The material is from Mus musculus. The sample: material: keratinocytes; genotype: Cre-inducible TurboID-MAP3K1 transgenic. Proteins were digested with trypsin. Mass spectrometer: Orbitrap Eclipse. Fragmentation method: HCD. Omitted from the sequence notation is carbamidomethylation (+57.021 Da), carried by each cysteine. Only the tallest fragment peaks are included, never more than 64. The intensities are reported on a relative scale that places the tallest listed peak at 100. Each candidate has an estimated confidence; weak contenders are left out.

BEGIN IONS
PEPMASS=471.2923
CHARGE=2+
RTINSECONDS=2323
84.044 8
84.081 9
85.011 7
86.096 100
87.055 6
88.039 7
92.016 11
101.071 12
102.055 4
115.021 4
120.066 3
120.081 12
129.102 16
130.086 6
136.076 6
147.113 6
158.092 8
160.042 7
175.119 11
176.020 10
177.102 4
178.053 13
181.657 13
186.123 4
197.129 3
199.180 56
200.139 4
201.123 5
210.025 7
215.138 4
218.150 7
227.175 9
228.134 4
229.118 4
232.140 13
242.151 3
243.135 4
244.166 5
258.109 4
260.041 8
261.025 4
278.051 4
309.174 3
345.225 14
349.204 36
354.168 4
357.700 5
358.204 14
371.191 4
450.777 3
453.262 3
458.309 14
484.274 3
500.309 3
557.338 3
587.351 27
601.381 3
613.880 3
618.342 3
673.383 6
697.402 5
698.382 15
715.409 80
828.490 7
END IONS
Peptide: LIQEILGR
P(correct): 0.99
Modified residues: none; Monoisotopic mass: 940.5706 Da; Mass error: -0.6 ppm; Matched intensity: 64%; Backbone bonds with an ion: 7 of 7; Residues whose order the peaks leave open: none
Peaks accounted for:
* 84.044 = imm E-H2O
* 86.096 = imm L/I
* 101.071 = imm Q
* 102.055 = imm E
* 158.092 = y1-NH3
* 175.119 = y1
* 199.180 = a2
* 215.138 = internal-EI-CO
* 227.175 = b2
* 232.140 = y2
* 242.151 = internal-IQ
* 243.135 = internal-EI
* 258.109 = internal-QE
* 345.225 = y3
* 349.204 = y6-H2O^2+
* 371.191 = internal-IQE
* 458.309 = y4
* 484.274 = b4
* 587.351 = y5
* 697.402 = y6-H2O
* 698.382 = y6-NH3
* 715.409 = y6
* 828.490 = y7